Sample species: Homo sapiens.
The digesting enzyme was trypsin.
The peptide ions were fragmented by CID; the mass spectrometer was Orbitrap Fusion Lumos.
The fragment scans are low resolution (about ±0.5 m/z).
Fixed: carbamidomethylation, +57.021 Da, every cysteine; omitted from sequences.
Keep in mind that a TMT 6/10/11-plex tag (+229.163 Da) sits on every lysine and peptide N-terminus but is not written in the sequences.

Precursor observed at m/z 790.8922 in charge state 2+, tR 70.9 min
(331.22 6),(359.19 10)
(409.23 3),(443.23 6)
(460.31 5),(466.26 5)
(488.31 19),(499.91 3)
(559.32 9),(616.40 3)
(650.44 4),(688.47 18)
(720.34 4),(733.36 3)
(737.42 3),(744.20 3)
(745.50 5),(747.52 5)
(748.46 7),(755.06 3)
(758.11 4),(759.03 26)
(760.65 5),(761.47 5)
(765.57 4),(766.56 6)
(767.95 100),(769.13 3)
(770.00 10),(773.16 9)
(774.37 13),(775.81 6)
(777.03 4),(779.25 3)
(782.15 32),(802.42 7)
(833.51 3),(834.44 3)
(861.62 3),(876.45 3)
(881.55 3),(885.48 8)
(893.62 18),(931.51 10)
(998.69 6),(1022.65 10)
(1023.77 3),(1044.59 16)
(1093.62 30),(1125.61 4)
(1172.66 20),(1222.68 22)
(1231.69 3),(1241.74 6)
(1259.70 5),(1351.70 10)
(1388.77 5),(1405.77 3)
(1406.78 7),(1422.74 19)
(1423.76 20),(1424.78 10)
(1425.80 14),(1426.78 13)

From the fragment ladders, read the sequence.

The 2+ precursor ion, m/z 790.8922, has neutral mass 1579.770 Da.

With water plus a proton (19.018) as the starting point, the y ladder from the C-terminus reads:
y ion 409.23: +390.21 = unidentified residues
y ion 650.44: +241.21 = possibly L/I + Q (order not shown)
y ion 893.62: +243.18 = possibly D + Q, or E + N, or G + W, or R + S (order not shown)
y ion 1022.65: +129.03 = E
y ion 1093.62: +70.97 = A
y ion 1222.68: +129.06 = E
The whole peptide (MH+) lies 358.10 above the last y ion, matching E with the terminal +229.16

b series, read from the N-terminus, starting from a proton (1.007):
b1 359.19: +358.18 = E with the terminal +229.16
b2 488.31: +129.12 = E
b3 559.32: +71.01 = A
b4 688.47: +129.15 = E
b5 802.42: +113.95 = N
b6 931.51: +129.09 = tentatively E
b7 1044.59: +113.08 = L/I
b8 1172.66: +128.07 = Q
b9 1259.70: +87.04 = S
b10 1406.78: +147.08 = F
From the end of the b ladder to the whole peptide (MH+, less water): 155.99 = R

What the steps support is EEAEN(129.09 Da)LQSFR; they leave the rest open. L stands for leucine or isoleucine, which have the same mass.

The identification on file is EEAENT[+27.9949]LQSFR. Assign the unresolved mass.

129.09 Da is T[+27.9949], whose residues add up to 129.043.
Its calculated mass is 1579.768 Da, and the precursor gives 1579.770.

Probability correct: 90%
Labelled peaks: 331.22 = a1; 359.19 = b1; 409.23 = y3; 460.31 = a2; 488.31 = b2; 559.32 = b3; 650.44 = y5; 688.47 = b4; 782.15 = precursor-18^2; 802.42 = b5; 876.45 = y7-17; 893.62 = y7; 931.51 = b6; 1022.65 = y8; 1023.77 = y8 M+1; 1044.59 = b7; 1093.62 = y9; 1172.66 = b8; 1222.68 = y10; 1231.69 = a9; 1241.74 = b9-18; 1259.70 = b9; 1388.77 = b10-18; 1406.78 = b10